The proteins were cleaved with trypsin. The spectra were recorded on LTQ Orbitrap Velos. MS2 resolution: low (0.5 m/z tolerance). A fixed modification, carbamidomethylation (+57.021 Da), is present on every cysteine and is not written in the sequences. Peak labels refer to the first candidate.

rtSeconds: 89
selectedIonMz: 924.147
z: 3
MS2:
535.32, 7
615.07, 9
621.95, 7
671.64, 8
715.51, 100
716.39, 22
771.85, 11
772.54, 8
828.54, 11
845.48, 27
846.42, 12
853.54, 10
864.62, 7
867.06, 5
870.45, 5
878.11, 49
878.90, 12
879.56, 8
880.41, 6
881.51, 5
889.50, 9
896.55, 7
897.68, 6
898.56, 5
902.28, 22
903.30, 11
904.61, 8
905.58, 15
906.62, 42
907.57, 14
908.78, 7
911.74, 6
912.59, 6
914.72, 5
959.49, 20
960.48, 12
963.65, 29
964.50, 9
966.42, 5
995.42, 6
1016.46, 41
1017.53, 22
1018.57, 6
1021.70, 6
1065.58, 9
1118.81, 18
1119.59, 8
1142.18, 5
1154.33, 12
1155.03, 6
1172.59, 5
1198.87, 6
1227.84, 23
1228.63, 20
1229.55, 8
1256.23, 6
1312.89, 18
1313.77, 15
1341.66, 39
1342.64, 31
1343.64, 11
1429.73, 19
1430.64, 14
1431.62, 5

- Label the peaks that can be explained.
  535.32 (y5) | 845.48 (y9) | 959.49 (y11) | 1016.46 (y12) | 1172.59 (y14) | 1429.73 (y16) | 715.51 (y16^2+) | 771.85 (y17^2+) | 853.54 (y18^2+) | 966.42 (b9) | 1065.58 (b10) | 615.07 (b11^2+) | 1341.66 (b12) | 671.64 (b12^2+) | 828.54 (b15^2+) | 878.11 (b16^2+) | 906.62 (b17^2+) | 963.65 (b19^2+) | 1118.81 (b23^2+) | 1154.33 (b24^2+) | 1227.84 (b25^2+) | 1256.23 (b26^2+) | 1312.89 (b27^2+) | 846.42 (y9 iso1) | 960.48 (y11 iso1) | 1017.53 (y12 iso1) | 1342.64 (b12 iso1) | 1430.64 (y16 iso1)

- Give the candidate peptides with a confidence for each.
  1) VVDASHPLFVYLPCGVGGGPGGVAFGLK, probability 99%

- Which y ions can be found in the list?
  y5, y9, y11, y12, y14, y16, y17 and y18.

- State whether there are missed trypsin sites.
  None were missed.

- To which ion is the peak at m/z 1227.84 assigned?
  m/z 1227.84 is due to b25^2+, that is, the first 25 residues (VVDASHPLFVYLPCGVGGGPGGVAF), charge 2+.